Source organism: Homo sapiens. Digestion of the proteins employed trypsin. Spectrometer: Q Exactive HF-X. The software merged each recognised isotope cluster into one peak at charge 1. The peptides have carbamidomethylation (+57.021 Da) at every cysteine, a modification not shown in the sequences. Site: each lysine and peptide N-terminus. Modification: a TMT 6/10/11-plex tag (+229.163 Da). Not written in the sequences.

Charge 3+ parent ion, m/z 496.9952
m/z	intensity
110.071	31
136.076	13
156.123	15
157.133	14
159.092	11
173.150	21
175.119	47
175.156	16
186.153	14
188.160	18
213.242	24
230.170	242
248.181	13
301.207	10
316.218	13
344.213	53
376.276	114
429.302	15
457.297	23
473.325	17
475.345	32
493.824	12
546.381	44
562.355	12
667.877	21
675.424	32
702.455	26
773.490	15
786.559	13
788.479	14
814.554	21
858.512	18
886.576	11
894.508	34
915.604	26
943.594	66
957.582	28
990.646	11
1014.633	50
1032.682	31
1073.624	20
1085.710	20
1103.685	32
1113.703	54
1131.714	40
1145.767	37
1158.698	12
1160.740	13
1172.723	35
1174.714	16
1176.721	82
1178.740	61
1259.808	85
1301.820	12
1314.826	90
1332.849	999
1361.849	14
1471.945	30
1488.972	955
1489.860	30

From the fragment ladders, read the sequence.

For precursor m/z 496.9952 and charge 3+: neutral mass 1487.964 Da.

y series, reading in from the C-terminus, initial value water plus a proton (19.018):
y1 376.276: +357.258 = K(+229.16)
y2 475.345: +99.069 = V
y3 546.381: +71.036 = A
y4 675.424: +129.043 = E
y5 1032.682: +357.258 = K(+229.16)
y6 1145.767: +113.085 = L/I
Taking the last y ion from MH+ leaves 343.20 = N with the terminal +229.16

b series (read from the N-terminus; start 1.007, a proton):
b1 344.213: +343.206 = N with the terminal +229.16
b2 457.297: +113.084 = L/I
b3 814.554: +357.257 = K(+229.16)
b4 943.594: +129.040 = E
b5 1014.633: +71.039 = A
b6 1113.703: +99.070 = V
Going from the last b ion to the whole peptide (MH+ minus water): 357.26 = K(+229.16)

Matched to NLKEAVK, 1487.964 Da calc. The steps do not tell L from I, so the letters chosen there are not shown by the ladders.

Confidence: almost certain, 99%
Labelled peaks: 376.276 = y1+ +K | 475.345 = y2+ +V | 546.381 = y3+ +A | 675.424 = y4+ +E | 1032.682 = y5+ +K | 1145.767 = y6+ +L | 344.213 = b1+ +N | 457.297 = b2+ +L | 814.554 = b3+ +K | 943.594 = b4+ +E | 1014.633 = b5+ +A | 1113.703 = b6+ +V | 316.218 = a1+ | 429.302 = a2+ | 786.559 = a3+ | 915.604 = a4+ | 1085.710 = a6+ | 1488.972 = p+ | 230.170 = tag ion